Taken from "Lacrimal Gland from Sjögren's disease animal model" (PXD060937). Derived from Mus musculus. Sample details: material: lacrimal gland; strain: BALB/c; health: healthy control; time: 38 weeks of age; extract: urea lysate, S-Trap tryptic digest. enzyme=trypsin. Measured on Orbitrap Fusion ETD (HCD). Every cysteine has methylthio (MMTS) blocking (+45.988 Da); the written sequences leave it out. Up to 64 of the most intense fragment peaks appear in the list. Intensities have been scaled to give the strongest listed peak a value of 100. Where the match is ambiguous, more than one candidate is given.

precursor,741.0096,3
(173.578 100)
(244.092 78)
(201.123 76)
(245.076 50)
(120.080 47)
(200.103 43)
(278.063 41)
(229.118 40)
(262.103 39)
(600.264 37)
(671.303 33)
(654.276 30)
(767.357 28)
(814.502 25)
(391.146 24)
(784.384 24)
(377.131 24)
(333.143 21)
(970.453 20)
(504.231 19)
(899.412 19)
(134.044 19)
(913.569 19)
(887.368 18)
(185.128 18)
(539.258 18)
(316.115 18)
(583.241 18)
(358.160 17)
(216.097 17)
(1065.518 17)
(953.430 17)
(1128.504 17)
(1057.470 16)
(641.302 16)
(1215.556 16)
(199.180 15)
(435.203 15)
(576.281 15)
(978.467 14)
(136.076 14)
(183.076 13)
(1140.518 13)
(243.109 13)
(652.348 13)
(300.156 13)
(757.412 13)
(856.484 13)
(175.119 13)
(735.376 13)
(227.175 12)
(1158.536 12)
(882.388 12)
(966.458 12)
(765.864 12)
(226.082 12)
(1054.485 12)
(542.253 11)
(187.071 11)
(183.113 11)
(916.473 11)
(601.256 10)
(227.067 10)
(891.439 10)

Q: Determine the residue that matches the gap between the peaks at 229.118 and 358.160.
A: A residue mass of 129.043, that of glutamate (E), matches the observed gap of 129.042.

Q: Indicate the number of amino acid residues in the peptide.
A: 20 residues.

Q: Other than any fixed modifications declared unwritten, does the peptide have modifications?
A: No, nothing to report.

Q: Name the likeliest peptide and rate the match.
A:
- DLENQALDATSQVCQILAQD (99%)

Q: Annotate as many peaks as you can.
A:
| m/z | ion |
|---|---|
| 134.04 | y1 |
| 185.13 | int AL |
| 187.07 | int DA |
| 199.18 | int IL-CO |
| 200.10 | int QA |
| 201.12 | a2 |
| 216.10 | int SQ |
| 227.18 | int IL |
| 229.12 | b2 |
| 243.11 | int NQ |
| 244.09 | y2-H2O |
| 245.08 | y2-NH3 |
| 262.10 | y2 |
| 278.06 | int CQ |
| 300.16 | int ALD |
| 316.12 | y3-NH3 |
| 333.14 | y3 |
| 358.16 | b3 |
| 377.13 | int QVC |
| 391.15 | int CQI |
| 504.23 | int CQIL |
| 583.24 | b5-NH3 |
| 600.26 | b5 |
| 654.28 | b6-NH3 |
| 671.30 | b6 |
| 767.36 | b7-NH3 |
| 784.38 | b7 |
| 882.39 | b8-NH3 |
| 899.41 | b8 |
| 953.43 | b9-NH3 |
| 970.45 | b9 |
| 1054.49 | b10-NH3 |
| 1140.52 | b11-H2O |
| 1158.54 | b11 |

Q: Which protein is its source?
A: Uncharacterized protein (A0ABJ3HPG1), residues 78 to 97 (not unique: other genes encoding it, 1).

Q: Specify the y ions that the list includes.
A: y1, y2 and y3.

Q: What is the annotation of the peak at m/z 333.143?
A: mz=333.143; ion=y3; description=the last 3 residues (AQD), charge 1+